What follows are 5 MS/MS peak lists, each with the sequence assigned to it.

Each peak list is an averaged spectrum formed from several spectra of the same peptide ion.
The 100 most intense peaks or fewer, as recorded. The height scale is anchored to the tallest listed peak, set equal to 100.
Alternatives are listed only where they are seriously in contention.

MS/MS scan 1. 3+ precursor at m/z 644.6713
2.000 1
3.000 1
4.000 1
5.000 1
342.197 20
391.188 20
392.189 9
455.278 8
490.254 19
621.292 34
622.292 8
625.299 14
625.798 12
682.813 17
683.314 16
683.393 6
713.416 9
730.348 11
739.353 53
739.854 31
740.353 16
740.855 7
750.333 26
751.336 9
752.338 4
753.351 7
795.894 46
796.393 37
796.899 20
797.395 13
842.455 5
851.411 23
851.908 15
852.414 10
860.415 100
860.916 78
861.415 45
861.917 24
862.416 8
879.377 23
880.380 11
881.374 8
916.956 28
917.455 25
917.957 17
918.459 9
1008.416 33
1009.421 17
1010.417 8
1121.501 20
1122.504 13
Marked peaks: b3 at 342.20, y3 at 391.19, y3 13C at 392.19, b4 at 455.28, y4 at 490.25, y5 at 621.29, y5 13C at 622.29, y10++ at 625.30, y10++ 13C at 625.80, y11++ at 682.81, y11++ 13C at 683.31, b6 at 683.39, y12-H2O++ at 730.35, y12++ at 739.35, y12++ 13C at 739.85, y12++ 13C2 at 740.35, y12++ 13C3 at 740.86, y6 at 750.33, y6 13C at 751.34, y6 13C2 at 752.34, y13++ at 795.89, y13++ 13C at 796.39, y13++ 13C2 at 796.90, y13++ 13C3 at 797.40, y14-H2O++ at 851.41, y14-H2O++ 13C at 851.91, y14-H2O++ 13C2 at 852.41, y14++ at 860.42, y14++ 13C at 860.92, y14++ 13C2 at 861.42, y14++ 13C3 at 861.92, y7 at 879.38, y7 13C at 880.38, y7 13C2 at 881.37, y15++ at 916.96, y15++ 13C at 917.46, y15++ 13C2 at 917.96, y15++ 13C3 at 918.46, y8 at 1008.42, y8 13C at 1009.42, y8 13C2 at 1010.42, y9 at 1121.50, y9 13C at 1122.50
Interpretation: VLEILDKLEEEMVSER
ID confidence: 99%
Close rivals: -
Theoretical neutral mass: 1930.9921 Da
Residues the ladder does not order: S14-R16

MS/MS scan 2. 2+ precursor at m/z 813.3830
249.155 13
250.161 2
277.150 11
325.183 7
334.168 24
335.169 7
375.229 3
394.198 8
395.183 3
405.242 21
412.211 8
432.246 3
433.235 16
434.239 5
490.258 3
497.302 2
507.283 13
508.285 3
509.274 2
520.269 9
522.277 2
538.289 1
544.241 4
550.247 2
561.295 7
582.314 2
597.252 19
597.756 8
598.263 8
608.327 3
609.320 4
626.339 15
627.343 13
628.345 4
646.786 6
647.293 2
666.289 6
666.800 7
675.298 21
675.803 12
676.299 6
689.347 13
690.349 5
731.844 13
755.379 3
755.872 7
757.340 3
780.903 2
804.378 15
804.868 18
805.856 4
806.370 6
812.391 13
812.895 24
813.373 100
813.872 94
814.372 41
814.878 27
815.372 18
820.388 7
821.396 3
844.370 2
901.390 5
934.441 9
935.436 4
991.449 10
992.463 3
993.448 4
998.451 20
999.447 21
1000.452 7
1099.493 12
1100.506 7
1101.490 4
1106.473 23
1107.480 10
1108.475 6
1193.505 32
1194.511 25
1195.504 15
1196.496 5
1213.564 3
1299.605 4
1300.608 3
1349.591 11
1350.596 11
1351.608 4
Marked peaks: a2 at 249.16, a2 13C at 250.16, b2 at 277.15, b3 at 334.17, b3 13C at 335.17, y3 at 375.23, a4 at 405.24, y4 at 432.25, b4 at 433.24, b4 13C at 434.24, b5 at 520.27, y5 at 561.30, y11++ at 597.25, y11++ 13C at 597.76, y11++ 13C2 at 598.26, y12++ at 646.79, y12++ 13C at 647.29, y13-H2O++ at 666.29, y13-H2O++ 13C at 666.80, y13++ at 675.30, y13++ 13C at 675.80, y13++ 13C2 at 676.30, y6 at 689.35, y6 13C at 690.35, y14++ at 731.84, parent-H2O++ at 804.38, parent-NH3++ at 804.87, parent++ at 813.37, parent++ 13C at 813.87, parent++ 13C2 at 814.37, parent++ 13C3 at 814.88, y7 at 820.39, y7 13C at 821.40, y8 at 934.44, y8 13C at 935.44, y9 at 991.45, y9 13C at 992.46, y10 at 1106.47, y10 13C at 1107.48, y10 13C2 at 1108.48, y11 at 1193.51, y11 13C at 1194.51, y11 13C2 at 1195.50, y11 13C3 at 1196.50, y13 at 1349.59, y13 13C at 1350.60, y13 13C2 at 1351.61
Interpretation: YLGVSN[+0.9840]GNMQEGSLR
ID confidence: 99%
Close rivals: -
Theoretical neutral mass: 1624.7515 Da
Residues the ladder does not order: S13-R15

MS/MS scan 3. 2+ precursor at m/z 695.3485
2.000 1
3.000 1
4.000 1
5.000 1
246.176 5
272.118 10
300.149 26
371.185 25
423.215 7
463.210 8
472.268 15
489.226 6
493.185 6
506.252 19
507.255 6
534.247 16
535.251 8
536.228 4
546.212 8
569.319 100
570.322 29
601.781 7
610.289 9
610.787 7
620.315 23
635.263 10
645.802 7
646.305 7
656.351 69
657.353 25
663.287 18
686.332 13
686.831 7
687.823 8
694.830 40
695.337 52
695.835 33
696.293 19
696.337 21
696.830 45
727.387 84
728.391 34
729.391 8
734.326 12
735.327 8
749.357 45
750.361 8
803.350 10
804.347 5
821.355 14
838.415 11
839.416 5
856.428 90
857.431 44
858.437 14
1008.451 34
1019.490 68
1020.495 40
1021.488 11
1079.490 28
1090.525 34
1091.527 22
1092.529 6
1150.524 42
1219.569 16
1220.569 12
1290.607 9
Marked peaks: y2 at 246.18, AEA internal at 272.12, b3 at 300.15, b4 at 371.19, PPEV internal at 423.22, y4 at 472.27, EAYE internal at 493.19, a5 at 506.25, a5 13C at 507.26, b5 at 534.25, b5 13C at 535.25, y5 at 569.32, y5 13C at 570.32, y11-NH3++ at 601.78, y11++ at 610.29, y11++ 13C at 610.79, y12++ at 645.80, y12++ 13C at 646.31, y6 at 656.35, y6 13C at 657.35, b6 at 663.29, parent-H2O++ at 686.33, parent-H2O++ 13C at 686.83, parent++ at 695.34, parent++ 13C at 695.84, parent++ 13C2 at 696.34, y7 at 727.39, y7 13C at 728.39, y7 13C2 at 729.39, b7 at 734.33, b7 13C at 735.33, b8-H2O at 803.35, b8-H2O 13C at 804.35, b8 at 821.36, y8-H2O at 838.42, y8-H2O 13C at 839.42, y8 at 856.43, y8 13C at 857.43, y8 13C2 at 858.44, y9 at 1019.49, y9 13C at 1020.50, y9 13C2 at 1021.49, y10 at 1090.53, y10 13C at 1091.53, y10 13C2 at 1092.53, y11 at 1219.57, y11 13C at 1220.57, y12 at 1290.61
Interpretation: VAEAYEASPPEVK
ID confidence: 99%
Close rivals: -
Theoretical neutral mass: 1388.6824 Da
Residues the ladder does not order: P10-E11, V12-K13

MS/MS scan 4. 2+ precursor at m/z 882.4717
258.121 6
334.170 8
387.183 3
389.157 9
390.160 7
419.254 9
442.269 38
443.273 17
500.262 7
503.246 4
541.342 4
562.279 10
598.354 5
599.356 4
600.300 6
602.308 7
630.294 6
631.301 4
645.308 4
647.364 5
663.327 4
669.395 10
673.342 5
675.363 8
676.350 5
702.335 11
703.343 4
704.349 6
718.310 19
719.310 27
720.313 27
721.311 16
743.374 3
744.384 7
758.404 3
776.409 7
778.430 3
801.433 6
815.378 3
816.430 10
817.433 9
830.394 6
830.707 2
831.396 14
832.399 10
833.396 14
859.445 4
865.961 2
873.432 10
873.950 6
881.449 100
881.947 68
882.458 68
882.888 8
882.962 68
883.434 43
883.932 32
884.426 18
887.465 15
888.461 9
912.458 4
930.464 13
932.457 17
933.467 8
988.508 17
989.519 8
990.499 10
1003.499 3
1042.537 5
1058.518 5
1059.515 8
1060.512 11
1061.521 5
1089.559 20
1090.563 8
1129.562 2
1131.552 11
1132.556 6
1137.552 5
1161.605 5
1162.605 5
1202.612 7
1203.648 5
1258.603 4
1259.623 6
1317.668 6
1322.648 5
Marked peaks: b3 at 334.17, y4 at 442.27, y4 13C at 443.27, y5 at 541.34, b5 at 562.28, y6 at 598.35, a6 at 647.36, y7 at 669.40, b6 at 675.36, y15++ at 744.38, b7-H2O at 758.40, b7 at 776.41, y8 at 816.43, y8 13C at 817.43, b8-H2O at 859.45, parent-NH3++ at 873.95, parent++ at 882.46, parent++ 13C at 882.96, y9 at 887.47, y9 13C at 888.46, y10 at 988.51, y10 13C at 989.52, y11 at 1089.56, y11 13C at 1090.56, y13 at 1317.67, b13 at 1322.65
Interpretation: YLGLDLTTAM[+15.9949]AGVPVAR
ID confidence: 99%
Close rivals: -
Theoretical neutral mass: 1762.9288 Da
Residues the ladder does not order: Y1-L2, P14-R17

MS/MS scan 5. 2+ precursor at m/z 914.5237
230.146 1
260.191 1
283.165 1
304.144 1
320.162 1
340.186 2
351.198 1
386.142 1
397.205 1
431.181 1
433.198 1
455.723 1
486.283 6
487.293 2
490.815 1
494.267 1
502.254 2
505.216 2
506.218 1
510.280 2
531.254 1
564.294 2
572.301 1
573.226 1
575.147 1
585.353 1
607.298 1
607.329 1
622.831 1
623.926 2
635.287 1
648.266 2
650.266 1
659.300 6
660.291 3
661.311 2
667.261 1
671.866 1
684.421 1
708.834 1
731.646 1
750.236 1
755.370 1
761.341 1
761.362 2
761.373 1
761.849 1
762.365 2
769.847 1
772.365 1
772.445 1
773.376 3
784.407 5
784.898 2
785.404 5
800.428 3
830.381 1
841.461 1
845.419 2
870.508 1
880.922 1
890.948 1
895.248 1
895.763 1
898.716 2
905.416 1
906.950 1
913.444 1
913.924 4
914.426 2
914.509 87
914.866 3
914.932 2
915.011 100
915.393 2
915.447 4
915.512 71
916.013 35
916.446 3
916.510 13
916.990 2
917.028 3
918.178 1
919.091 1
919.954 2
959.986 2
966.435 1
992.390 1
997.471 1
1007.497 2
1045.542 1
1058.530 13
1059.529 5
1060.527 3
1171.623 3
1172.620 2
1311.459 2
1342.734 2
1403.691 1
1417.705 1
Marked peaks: y2 at 260.19, b2 at 320.16, y4 at 486.28, y4 13C at 487.29, b10-NH3++ at 564.29, y5 at 585.35, a5 at 607.30, b5 at 635.29, b12++ at 671.87, y6 at 684.42, b14++ at 784.90, b15++ at 841.46, b7 at 845.42, y8 at 870.51, parent++ at 914.51, parent++ 13C at 915.01, parent++ 13C2 at 915.51, parent++ 13C3 at 916.01, b9 at 1045.54, b12 at 1342.73
Interpretation: YRPSMPILSVVVPELK
ID confidence: 90%
Close rivals: -
Theoretical neutral mass: 1827.0328 Da
Residues the ladder does not order: Y1-R2, P3-M5, P6-I7, P13-E14

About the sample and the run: The biological material was derived from Zea mays. The method of fragmentation was CID.